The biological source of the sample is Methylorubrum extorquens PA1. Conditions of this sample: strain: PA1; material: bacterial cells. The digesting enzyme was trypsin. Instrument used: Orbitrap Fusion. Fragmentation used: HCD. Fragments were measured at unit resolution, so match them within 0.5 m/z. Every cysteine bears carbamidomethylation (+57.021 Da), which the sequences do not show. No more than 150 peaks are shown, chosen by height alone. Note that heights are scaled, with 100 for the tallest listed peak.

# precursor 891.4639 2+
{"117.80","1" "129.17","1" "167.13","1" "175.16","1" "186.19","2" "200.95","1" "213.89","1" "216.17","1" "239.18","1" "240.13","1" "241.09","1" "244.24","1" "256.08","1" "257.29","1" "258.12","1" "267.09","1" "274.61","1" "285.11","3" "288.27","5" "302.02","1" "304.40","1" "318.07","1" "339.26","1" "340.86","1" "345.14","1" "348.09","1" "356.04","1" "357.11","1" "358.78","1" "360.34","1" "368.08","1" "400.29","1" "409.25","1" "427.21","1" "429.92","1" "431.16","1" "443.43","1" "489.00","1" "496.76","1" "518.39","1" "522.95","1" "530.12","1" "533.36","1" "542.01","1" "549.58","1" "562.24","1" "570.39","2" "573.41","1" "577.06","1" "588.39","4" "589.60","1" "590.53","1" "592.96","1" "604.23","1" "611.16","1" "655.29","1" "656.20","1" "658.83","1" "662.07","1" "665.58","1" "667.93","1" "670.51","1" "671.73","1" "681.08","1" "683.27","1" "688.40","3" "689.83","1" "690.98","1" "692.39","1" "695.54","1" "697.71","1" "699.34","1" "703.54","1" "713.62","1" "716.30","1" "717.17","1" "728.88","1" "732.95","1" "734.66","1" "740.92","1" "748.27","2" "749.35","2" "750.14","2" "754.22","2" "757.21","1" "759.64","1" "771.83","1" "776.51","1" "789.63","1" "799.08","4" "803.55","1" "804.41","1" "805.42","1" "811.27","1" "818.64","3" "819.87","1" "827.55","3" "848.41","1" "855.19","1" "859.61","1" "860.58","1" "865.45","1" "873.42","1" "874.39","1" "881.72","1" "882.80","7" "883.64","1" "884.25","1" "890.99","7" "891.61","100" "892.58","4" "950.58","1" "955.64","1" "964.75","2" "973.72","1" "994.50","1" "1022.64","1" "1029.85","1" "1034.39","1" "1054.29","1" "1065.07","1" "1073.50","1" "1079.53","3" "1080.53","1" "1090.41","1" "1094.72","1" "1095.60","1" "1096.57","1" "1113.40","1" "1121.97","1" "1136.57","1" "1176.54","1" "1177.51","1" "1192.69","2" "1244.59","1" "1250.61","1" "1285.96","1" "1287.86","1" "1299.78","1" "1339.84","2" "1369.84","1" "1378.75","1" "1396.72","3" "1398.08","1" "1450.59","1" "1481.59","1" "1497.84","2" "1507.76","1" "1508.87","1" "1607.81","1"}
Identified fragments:
mz,ion
688.40,y5
803.55,y6
950.58,y7
1079.53,y8
1192.69,y9
1339.84,y10
1396.72,y11
1497.84,y12
799.08,y13++
186.19,b2
285.11,b3
443.43,b5
703.54,b7
1250.61,b11
1378.75,b12
1507.76,b13
818.64,b14++
129.17,y1-H2O
573.41,b6-NH3
257.29,a3
882.80,parent-H2O++
1080.53,y8 iso1
1508.87,b13 iso1
Matches: {"GKVTGFLEFDRQEQK": 0.99}
Modified residues: none
Chemical formula: C79H124N22O25
Monoisotopic mass: 1780.9108 Da
Precursor mass error: +1.4 ppm
Bonds covered: 13 of 14
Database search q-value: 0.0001